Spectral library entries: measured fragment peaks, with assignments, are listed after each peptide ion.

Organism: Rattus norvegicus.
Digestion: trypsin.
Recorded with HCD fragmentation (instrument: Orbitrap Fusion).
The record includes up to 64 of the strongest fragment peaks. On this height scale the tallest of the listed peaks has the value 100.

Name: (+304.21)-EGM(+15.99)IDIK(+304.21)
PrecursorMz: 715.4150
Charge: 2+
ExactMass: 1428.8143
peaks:
169.134,4 173.502,3 199.108,5 227.103,7 230.170,23 232.177,6 233.180,10 248.194,2
276.216,3 294.693,2 305.215,16 [intact tag] 320.691,6 323.172,3 323.225,2 324.155,7 334.688,4
348.257,6 356.145,3 376.252,3 376.288,3 383.215,3 388.288,6 406.262,8 [a1] 414.279,7
434.257,24 [b1] 442.273,22 451.320,41 [y1] 456.783,3 491.279,8 [b2] 505.309,7 544.341,3 546.321,3
564.404,43 [y2] 574.316,10 [b3-CH4SO] 588.379,7 633.389,18 638.313,6 [b3] 640.397,3 655.384,9 668.369,3
674.410,3 679.431,14 [y3] 683.415,100 [parent-CH4SO++] 687.400,8 [b4-CH4SO] 707.903,4 751.398,3 [b4] 792.515,7 [y4] 802.427,36 [b5-CH4SO]
866.425,10 [b5] 915.510,12 [b6-CH4SO] 932.574,11 [y6-CH4SO] 979.510,2 [b6] 1009.611,3 1061.616,4 1136.661,4 1204.687,14
1205.687,20 1208.698,15 1209.701,16 1210.705,20 1269.685,4 1272.697,3 1273.698,4 1274.705,5
Match confidence: firm, 99%

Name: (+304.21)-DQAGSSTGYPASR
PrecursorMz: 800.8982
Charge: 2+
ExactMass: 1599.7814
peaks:
136.076,4 [imm Y] 141.102,4 158.092,5 [y1-NH3] 167.896,3 169.097,3 173.499,37 175.119,17 [y1] 228.098,4
230.170,10 233.180,4 245.124,6 [y2-NH3] 256.129,4 [int PAS] 262.150,4 [y2] 305.215,7 [intact tag] 322.241,3 335.155,3
361.133,5 413.214,26 [y4-NH3] 420.241,31 [b1] 430.241,23 [y4] 441.785,3 495.743,5 519.218,5 520.305,3 [a2]
537.229,23 539.278,3 548.300,14 [b2] 553.294,10 591.241,32 593.304,4 [y5] 607.213,11 607.236,7
609.213,100 619.337,10 [b3] 631.955,3 650.325,8 [y6] 676.358,5 [b4] 751.374,5 [y7] 753.428,3 763.387,4 [b5]
791.893,6 [parent-H2O++] 792.389,8 [parent-NH3++] 838.406,4 [y8] 925.435,4 [y9] 982.457,13 [y10] 1008.490,6 [b8] 1053.495,10 [y11] 1143.558,4 [a9]
1163.540,5 [y12-H2O] 1164.525,11 [y12-NH3] 1171.552,7 [b9] 1181.553,41 [y12] 1258.932,3 1297.580,3 1371.624,6 1422.633,5
1427.658,5 1428.646,7 1439.653,14 1440.650,39 1443.661,31 1445.666,39 1446.668,42 1469.654,3
Match confidence: firm, 99%

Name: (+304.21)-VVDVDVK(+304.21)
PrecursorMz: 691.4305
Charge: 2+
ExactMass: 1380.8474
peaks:
173.149,4 173.498,8 173.503,3 175.119,6 176.160,3 178.166,2 230.170,53 232.177,11
233.180,18 248.194,3 297.201,2 304.230,5 305.214,49 [intact tag] 323.225,3 330.130,3 [int DVD] 376.252,2
376.288,47 [a1] 388.288,9 404.283,100 [b1] 429.198,6 [int VDVD] 434.256,2 451.320,76 [y1] 475.356,5 [a2] 489.336,2
503.351,36 [b2] 528.267,2 550.388,82 [y2] 609.364,2 617.379,2 618.378,93 [b3] 650.347,2 660.429,2
665.415,38 [y3] 677.352,2 682.425,4 [parent-H2O++] 689.451,7 [a4] 717.446,23 [b4] 719.373,3 725.392,2 734.477,2
764.483,29 [y4] 822.458,2 823.459,2 832.473,82 [b5] 879.510,19 [y5] 903.548,5 [a6] 920.465,3 931.541,25 [b6]
949.552,4 978.578,28 [y6] 988.546,2 997.571,2 1077.647,7 1149.679,4 1152.690,5 1203.699,5
1206.702,2 1208.725,2 1209.711,4 1220.718,17 1221.717,32 1224.728,23 1225.732,27 1226.734,31
Match confidence: firm, 99%